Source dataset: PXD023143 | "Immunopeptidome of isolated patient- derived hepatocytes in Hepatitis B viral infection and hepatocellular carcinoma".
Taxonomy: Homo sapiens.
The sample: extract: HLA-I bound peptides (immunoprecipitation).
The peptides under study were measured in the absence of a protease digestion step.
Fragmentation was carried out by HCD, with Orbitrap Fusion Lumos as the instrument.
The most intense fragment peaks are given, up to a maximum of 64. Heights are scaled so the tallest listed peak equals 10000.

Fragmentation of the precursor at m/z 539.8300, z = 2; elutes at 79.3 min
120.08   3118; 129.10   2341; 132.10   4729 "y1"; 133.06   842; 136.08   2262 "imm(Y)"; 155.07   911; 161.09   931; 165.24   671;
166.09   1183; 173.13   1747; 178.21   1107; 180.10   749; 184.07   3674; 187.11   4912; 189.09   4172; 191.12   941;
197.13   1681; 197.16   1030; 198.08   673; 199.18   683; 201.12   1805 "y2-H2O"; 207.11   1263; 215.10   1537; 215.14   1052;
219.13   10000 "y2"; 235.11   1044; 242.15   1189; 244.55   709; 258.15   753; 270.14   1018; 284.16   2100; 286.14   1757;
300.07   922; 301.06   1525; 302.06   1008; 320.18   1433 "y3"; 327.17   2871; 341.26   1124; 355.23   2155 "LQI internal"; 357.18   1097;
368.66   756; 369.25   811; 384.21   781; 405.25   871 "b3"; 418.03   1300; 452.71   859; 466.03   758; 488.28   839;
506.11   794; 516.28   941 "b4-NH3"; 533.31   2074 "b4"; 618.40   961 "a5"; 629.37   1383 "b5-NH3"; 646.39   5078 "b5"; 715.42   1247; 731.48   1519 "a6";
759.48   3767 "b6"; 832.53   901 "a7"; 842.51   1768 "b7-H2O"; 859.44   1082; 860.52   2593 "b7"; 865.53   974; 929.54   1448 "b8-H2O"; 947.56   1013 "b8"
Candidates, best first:
1. KYLQILTSL 99%
PTMs: none | Theoretical neutral mass: 1077.6434 Da | Explained intensity: 43% | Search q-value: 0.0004 | Species: Homo sapiens | Order taken from the database: K1-L3